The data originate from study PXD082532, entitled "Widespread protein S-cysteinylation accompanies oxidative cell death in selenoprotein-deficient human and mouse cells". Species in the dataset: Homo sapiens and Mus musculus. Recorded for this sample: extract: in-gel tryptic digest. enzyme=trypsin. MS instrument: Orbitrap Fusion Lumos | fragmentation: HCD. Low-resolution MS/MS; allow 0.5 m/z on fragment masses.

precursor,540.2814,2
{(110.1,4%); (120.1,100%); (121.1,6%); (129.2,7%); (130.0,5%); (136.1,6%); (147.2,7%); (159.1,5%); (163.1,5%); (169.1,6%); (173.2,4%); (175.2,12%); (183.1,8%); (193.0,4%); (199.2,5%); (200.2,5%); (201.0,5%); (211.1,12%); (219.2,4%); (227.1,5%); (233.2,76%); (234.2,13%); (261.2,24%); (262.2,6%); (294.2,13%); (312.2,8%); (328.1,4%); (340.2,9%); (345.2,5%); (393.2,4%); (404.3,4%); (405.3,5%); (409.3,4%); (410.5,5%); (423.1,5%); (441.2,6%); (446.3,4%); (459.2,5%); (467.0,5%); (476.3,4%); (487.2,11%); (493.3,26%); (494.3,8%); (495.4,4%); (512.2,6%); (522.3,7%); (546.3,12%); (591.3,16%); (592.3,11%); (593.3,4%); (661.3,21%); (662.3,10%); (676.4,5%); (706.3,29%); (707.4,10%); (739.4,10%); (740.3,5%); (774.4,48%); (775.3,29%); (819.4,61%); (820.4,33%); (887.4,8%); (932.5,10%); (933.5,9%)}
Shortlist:
1. MEIIFGQNK | 98%
Molecular formula: C48H78N12O14S | Share of listed intensity explained: 39% | Bond coverage: 4 of 8 | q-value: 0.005 | Organism: Mus musculus | Precursor neutral mass: 1078.548 Da
Matched peaks:
immonium F	120.1
y1	147.2
a2	233.2
y2 or b2	261.2
y4	446.3
b4	487.2
y6	706.3
y6 isotope	707.4
y7 or b7	819.4